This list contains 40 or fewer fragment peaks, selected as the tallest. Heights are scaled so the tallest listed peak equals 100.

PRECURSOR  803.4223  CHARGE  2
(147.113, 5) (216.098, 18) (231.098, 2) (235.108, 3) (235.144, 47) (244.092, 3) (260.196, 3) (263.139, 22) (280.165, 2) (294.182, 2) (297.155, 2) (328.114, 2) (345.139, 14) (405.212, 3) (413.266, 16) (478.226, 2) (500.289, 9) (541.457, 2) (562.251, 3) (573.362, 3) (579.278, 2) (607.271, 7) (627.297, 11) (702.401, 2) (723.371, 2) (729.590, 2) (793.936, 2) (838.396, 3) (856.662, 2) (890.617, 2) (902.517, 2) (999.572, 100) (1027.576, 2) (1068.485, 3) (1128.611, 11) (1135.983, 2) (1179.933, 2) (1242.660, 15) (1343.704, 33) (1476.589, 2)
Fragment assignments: y1 147.113, internal TN 216.098, internal TE 231.098, a2 235.144, internal NE 244.092, y2 260.196, b2 263.139, internal TNE 345.139, b4 478.226, y9²⁺ 500.289, y5 573.362, a5 579.278, b5 607.271, internal PVTEAE 627.297, y6 702.401, y8 902.517, y9 999.572, y10 1128.611, y11 1242.660, y12 1343.704
Sequences that fit: {"YVTNEPVTEAEILK": "high"}
PTMs: none; Elemental formula: C72H116N16O25; Precursor mass error: +0.2 ppm; Share of listed intensity explained: 84%; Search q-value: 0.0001; Source protein: MAGE family member A13 (Magea13, Q99PA7); Protein positions: 99-112; Protein's organism: Mus musculus; Order not fixed by the main ion series: Y1-V2, V7-T8, A10-I12

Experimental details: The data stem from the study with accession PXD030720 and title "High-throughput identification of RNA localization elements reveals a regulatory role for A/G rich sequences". Source organism: Mus musculus. Digestion enzyme: trypsin. What were the spectra measured on? Q Exactive HF. Processing: isotope clusters collapsed and converted to charge 1; other peaks left as measured.